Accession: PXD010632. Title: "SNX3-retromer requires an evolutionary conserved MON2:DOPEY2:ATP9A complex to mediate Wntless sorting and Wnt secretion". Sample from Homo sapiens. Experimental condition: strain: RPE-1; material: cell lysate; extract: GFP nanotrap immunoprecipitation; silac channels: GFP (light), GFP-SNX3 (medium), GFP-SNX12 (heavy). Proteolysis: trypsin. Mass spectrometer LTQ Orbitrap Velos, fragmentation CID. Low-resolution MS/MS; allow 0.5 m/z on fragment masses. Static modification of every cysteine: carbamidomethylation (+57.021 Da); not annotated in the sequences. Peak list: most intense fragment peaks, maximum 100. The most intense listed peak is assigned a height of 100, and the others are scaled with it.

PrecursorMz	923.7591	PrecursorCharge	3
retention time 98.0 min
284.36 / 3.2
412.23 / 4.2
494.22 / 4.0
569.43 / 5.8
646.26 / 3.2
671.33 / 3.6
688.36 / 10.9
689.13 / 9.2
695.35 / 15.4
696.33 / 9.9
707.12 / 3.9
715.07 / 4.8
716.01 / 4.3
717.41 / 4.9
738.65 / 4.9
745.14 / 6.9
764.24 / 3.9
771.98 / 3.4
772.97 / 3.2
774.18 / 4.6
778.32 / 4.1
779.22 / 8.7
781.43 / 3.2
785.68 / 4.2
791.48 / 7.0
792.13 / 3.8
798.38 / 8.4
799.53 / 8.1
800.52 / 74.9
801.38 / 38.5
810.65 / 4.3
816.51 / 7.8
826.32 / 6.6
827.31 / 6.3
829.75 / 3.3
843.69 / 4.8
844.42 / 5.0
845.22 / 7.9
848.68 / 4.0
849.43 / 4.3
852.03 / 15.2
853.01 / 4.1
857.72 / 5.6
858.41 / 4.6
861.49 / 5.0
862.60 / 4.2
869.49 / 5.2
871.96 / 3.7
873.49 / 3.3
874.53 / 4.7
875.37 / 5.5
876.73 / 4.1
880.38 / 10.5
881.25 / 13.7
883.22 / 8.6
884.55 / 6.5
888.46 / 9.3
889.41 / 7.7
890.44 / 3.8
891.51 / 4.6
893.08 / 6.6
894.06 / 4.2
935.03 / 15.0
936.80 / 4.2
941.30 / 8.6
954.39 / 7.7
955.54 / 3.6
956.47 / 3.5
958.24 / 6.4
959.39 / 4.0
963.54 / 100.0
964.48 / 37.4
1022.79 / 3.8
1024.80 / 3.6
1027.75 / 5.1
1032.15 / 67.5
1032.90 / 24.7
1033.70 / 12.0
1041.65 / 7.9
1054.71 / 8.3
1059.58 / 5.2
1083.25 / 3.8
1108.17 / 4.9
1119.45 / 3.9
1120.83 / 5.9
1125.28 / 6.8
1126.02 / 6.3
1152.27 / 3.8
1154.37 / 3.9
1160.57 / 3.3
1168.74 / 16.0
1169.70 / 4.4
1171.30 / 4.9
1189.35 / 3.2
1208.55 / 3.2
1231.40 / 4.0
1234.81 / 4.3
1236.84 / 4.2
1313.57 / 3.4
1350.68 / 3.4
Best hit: ESGCSWHGGPDGLYEYLR(+10)PSGTPAR(+10)
Confidence: almost certain
Error: +1.4 ppm
Share of listed intensity explained: 39%
Cleavages seen: 9 of 24
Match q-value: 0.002
Taxon: Homo sapiens
Order taken from the database: E1-S2, G3-C4, S5-W6, P10-D11, G12-L17, P19-R25
Matched peaks:
- 695.35: y7
- 861.49: y8
- 800.52: y14++
- 935.03: y17++
- 963.54: y18++
- 1032.15: y19++
- 688.36: y19+++
- 1168.74: y21++
- 852.03: y23+++
- 958.24: b9
- 826.32: b7-H2O
- 883.22: b8-H2O
- 959.39: b9 isotope